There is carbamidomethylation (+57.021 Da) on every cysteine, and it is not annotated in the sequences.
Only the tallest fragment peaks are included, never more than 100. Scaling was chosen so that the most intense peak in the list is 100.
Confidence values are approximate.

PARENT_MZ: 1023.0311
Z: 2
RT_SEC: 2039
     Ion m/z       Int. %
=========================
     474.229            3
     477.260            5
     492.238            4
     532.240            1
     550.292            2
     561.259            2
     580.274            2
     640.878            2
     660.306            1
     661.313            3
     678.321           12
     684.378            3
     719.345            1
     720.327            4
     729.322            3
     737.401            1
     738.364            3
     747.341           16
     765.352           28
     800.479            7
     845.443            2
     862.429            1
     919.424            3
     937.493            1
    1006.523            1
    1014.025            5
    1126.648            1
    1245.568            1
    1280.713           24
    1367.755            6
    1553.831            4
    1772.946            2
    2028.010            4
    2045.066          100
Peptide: TATFAWSPGPTQPLIATGTK
Estimated probability: 90%
Formula: C94H145N23O28 | Error: -7.5 ppm | Protein: Protein transport protein SEC31 (PDIGIT_LOCUS12318, A0A9W4XVD1) | Position in protein: 10-29 | Measured neutral mass: 2044.048 Da | Order taken from the database: T1-A5, P8-G9, P10-Q12, P13-I15, A16-K20
Peak identities: 2045.07 [parent+], 765.35 [b7+], 1280.71 [y13+], 747.34 [b7-H2O+], 678.32 [b6+], 800.48 [y8+], 1367.76 [y14+], 1014.03 [parent-H2O++], 477.26 [y5+], 1553.83 [y15+], 492.24 [b5+], 474.23 [b5-H2O+], 684.38 [y14++], 919.42 [b9+], 660.31 [b6-H2O+], 1245.57 [b12+], 1126.65 [y11+]

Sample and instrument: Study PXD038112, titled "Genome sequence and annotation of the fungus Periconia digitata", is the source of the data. The sample originates from Periconia digitata. The sample: strain: Y3 (CNCM I-4278); material: mycelium. Enzyme: trypsin. MS instrument: timsTOF Pro.